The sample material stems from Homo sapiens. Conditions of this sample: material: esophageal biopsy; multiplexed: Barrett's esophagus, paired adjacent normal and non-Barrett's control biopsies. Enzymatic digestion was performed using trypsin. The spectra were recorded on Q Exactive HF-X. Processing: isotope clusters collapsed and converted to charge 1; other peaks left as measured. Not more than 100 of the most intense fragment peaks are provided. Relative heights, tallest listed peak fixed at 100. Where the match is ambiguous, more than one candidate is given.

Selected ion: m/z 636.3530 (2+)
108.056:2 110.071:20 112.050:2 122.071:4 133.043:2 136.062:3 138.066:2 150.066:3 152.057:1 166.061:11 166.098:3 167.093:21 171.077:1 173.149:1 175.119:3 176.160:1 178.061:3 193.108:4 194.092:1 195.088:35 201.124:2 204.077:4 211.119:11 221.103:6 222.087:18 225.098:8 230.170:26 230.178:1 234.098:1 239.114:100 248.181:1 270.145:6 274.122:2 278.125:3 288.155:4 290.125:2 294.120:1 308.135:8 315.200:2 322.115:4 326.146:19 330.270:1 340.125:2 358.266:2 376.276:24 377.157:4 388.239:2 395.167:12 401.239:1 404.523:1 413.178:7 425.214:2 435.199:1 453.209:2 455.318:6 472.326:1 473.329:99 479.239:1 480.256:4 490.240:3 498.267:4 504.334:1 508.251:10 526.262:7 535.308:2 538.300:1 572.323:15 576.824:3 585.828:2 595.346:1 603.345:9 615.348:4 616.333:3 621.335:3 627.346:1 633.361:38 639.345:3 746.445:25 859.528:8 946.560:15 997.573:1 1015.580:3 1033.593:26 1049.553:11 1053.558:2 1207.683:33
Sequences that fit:
1) THSSLLC(+57.02)PK(+229.16) (confident, 99%)
Mods: carbamidomethylation on C7 and a TMT 6/10/11-plex tag on K9; Cleavages seen: 8 of 8; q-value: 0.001; From protein: Alpha-2-macroglobulin-like protein 1 (A2ML1, A8K2U0); Location: 913-921; Species: Homo sapiens
Peak identities: y1+ +K(+229.16) = 376.276, y2+ +P = 473.329, y3+ +C(+57.02) = 633.361, y4+ +L = 746.445, y5+ +L = 859.528, y6+ +S = 946.560, y7+ +S = 1033.593, y8++ +H = 585.828, b2+ +TH = 239.114, b3+ +S = 326.146, b4+ +S = 413.178, b5+ +L = 526.262, b6+ +L = 639.345, y1-H2O+ = 358.266, y2-H2O+ = 455.318, y3-H2O+ = 615.348, y3-NH3+ = 616.333, y7-H2O+ = 1015.580, y8-H2O++ = 576.824, b2-H2O+ = 221.103, b3-H2O+ = 308.135, b4-H2O+ = 395.167, b5-H2O+ = 508.251, b6-H2O+ = 621.335, a2+ = 211.119, a5+ = 498.267, parent-H2O++ = 627.346, internal-SL = 201.124, internal-HS = 225.098, internal-SSL-H2O = 270.145, internal-LC(+57.02) = 274.122, internal-SSL = 288.155, internal-SSLL = 401.239, internal-HSSL = 425.214, imm. H = 110.071, imm. C(cam) = 133.043, cleaved tag = 230.170